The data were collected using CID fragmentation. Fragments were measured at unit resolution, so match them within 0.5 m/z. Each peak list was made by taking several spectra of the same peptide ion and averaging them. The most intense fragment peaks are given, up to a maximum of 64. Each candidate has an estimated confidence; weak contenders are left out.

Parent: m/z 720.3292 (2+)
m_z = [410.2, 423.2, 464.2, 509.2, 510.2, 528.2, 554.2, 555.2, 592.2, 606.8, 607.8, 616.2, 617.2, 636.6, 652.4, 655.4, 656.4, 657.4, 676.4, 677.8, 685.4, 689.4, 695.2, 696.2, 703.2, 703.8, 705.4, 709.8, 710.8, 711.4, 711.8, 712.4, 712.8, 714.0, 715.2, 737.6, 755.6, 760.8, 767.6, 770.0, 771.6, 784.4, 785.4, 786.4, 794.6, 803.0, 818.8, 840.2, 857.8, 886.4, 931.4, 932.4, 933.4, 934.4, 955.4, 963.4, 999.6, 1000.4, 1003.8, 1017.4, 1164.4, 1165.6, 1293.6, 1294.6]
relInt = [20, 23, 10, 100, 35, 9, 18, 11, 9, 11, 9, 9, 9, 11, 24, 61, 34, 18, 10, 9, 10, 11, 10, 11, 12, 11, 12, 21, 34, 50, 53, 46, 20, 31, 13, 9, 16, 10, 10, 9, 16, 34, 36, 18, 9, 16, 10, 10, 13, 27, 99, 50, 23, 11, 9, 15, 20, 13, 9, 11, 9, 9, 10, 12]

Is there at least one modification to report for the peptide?
Affirmative: cyclisation to pyroglutamate on Q1.

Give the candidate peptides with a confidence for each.
Q[Gln->pyro-Glu]PSNVFETMFEK (0.99)

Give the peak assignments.
423.2 is y(3)+; 554.2 is y(4)+; 655.4 is y(5)+; 784.4 is y(6)+; 931.4 is y(7)+; 410.2 is b(4)+; 509.2 is b(5)+; 785.4 is b(7)+; 886.4 is b(8)+; 1017.4 is b(9)+; 1293.6 is b(11)+; 711.8 is precursor-H2O++; 510.2 is b(5)+ M+1; 786.4 is b(7)+ M+1; 932.4 is y(7)+ M+1

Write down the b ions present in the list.
b4, b5, b7, b8, b9 and b11.

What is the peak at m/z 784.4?
m/z 784.4, ion y(6)+, the last 6 residues (ETMFEK), charge 1+.

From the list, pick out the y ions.
y3, y4, y5, y6 and y7.